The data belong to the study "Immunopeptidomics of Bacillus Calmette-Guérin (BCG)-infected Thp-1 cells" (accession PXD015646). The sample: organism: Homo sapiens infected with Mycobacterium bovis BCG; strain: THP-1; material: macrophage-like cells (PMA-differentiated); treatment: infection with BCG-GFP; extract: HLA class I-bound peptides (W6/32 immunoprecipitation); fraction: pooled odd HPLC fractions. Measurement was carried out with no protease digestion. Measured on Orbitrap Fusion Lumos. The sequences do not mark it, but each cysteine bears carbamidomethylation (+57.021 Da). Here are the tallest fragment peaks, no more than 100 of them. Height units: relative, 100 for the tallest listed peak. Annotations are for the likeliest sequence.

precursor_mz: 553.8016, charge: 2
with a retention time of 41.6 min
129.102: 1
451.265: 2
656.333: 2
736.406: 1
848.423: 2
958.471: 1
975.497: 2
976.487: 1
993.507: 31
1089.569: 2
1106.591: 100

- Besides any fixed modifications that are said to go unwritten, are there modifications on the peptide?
  No, none.

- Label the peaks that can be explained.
  451.265 -> y3 +YRL | 736.406 -> y5 +RE | 993.507 -> y7 +QE | 656.333 -> b5 | 975.497 -> b7 +YR | 848.423 -> y6-NH3 | 976.487 -> y7-NH3 | 958.471 -> b7-NH3 | 1106.591 -> p

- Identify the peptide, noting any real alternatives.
  LQEREYRL
Est. probability: 0.99
Next best: none found

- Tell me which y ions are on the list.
  y3, y5 and y7.

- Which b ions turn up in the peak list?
  b5 and b7.

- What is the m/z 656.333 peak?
  m/z: 656.333 | Ion: b5 | Description: the first 5 residues (LQERE), charge 1+